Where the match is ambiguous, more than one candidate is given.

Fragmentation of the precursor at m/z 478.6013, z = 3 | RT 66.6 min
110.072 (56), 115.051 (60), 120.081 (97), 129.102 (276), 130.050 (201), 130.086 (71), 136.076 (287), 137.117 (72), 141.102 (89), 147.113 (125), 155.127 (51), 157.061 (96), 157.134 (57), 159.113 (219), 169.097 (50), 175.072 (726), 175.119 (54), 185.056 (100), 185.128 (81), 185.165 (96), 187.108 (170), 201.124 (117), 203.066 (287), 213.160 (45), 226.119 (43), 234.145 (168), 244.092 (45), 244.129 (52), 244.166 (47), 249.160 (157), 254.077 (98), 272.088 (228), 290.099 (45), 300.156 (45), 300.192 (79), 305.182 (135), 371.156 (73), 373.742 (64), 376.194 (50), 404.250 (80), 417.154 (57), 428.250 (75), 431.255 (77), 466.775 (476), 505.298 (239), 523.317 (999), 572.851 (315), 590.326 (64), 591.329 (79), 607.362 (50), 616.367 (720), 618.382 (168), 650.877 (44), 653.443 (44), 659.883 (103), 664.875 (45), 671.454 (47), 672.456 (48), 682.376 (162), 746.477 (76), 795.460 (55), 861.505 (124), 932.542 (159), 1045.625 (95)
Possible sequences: {"DSSVLADKITVASK": "confident, 99%"}
Modifications: none
Formula: C61H108N16O23
Calculated mass: 1432.7773 Da
Bond coverage: 13 of 13
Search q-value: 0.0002
Taxon: Drosophila melanogaster
Explained peaks:
523.32: y(10) 2+
175.07: a(2)
616.37: y(12) 2+
466.78: y(9) 2+
572.85: y(11) 2+
203.07: b(2)
129.10: y(1)-H2O
505.30: y(5)
272.09: b(3)-H2O
159.11: int SV-CO
187.11: int SV
618.38: y(6)
234.15: y(2)
932.54: y(9)
305.18: y(3)
147.11: y(1)
861.51: y(8)
201.12: int TV
659.88: y(13) 2+
185.06: b(2)-H2O
185.17: int VL-CO
1045.63: y(10)
185.13: int LA
404.25: y(4)
300.19: int SVL
431.26: y(8) 2+
746.48: y(7)
428.25: int LADK
371.16: b(4)-H2O
130.09: y(1)-NH3
373.74: y(7) 2+
157.13: int LA-CO
244.13: int DK
607.36: y(12)-H2O 2+
169.10: int SV-H2O
213.16: int VL
300.16: int LAD
290.10: b(3)
650.88: y(13)-H2O 2+

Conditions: Taxon: Drosophila melanogaster. The sample: strain: S2R+; material: cells; silac mix: Hakai knockdown (heavy) vs lacZ control knockdown (light), forward. The protein sample was treated with trypsin for digestion. Data were collected with HCD fragmentation on Q Exactive Plus.